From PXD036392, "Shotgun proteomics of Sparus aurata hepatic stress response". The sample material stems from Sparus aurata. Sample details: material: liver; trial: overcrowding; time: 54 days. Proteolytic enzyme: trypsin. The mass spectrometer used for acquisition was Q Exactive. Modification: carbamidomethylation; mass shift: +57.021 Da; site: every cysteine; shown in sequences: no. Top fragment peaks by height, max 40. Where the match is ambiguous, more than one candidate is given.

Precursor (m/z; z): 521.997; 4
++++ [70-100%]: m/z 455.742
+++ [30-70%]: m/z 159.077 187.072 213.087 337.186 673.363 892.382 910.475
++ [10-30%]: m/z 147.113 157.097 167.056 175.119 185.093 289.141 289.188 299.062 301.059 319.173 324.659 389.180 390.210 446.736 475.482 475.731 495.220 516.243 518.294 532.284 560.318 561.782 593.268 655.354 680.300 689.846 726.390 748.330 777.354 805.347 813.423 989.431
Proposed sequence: ADPSGPTHAEPDPSAHTQAAK (0.90)
PTMs: none | Chemical formula: C87H133N27O33 | Monoisotopic mass: 2083.9559 Da | Intensity explained: 55% | Backbone bonds with an ion: 9 of 20 | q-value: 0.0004 | Source protein: ASPSCR1 tether for SLC2A4, UBX domain containing (aspscr1, A0A671TLF3) | Species: Sparus aurata
Peak annotations: 147.113 -> y1; 157.097 -> internal PS-28; 159.077 -> a2; 185.093 -> internal PS; 187.072 -> b2; 213.087 -> internal DP; 289.188 -> y3; 319.173 -> y6-18^2+; 446.736 -> y9-18^2+; 455.742 -> y9^2+; 475.482 -> y19^4+; 475.731 -> y19^4+ isotope; 518.294 -> y5; 561.782 -> y11^2+; 655.354 -> y6; 680.300 -> b14^2+; 726.390 -> y7; 813.423 -> y8; 910.475 -> y9